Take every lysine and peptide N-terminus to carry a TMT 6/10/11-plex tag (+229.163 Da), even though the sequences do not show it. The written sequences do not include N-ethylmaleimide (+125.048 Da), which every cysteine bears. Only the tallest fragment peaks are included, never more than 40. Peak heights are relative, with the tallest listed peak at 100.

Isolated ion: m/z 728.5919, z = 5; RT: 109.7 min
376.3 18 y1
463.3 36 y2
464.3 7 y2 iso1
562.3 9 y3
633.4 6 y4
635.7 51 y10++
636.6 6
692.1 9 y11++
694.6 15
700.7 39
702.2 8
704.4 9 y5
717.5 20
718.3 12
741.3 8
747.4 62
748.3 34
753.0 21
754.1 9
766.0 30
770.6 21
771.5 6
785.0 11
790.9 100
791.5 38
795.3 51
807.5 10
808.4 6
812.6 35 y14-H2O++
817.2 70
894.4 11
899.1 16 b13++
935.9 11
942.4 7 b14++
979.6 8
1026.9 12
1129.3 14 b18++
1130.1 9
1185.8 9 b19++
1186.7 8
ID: EVESVTPEHCIFASNTSALPINQIAAVSK - 0.90
Mods: only the fixed ones
Precursor mass error: +4.5 ppm
Explained intensity: 26%
Bonds covered: 9 of 28
From protein: Trifunctional enzyme subunit alpha, mitochondrial (Hadha, Q8BMS1)
Protein's organism: Mus musculus
Precursor neutral mass: 3637.923 Da

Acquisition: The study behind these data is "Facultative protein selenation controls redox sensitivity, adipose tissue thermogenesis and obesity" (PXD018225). The sample originates from Mus musculus. Digestion: trypsin. Mass spectrometer: LTQ Orbitrap Velos. Fragmentation method: CID. Low-resolution MS/MS; allow 0.5 m/z on fragment masses.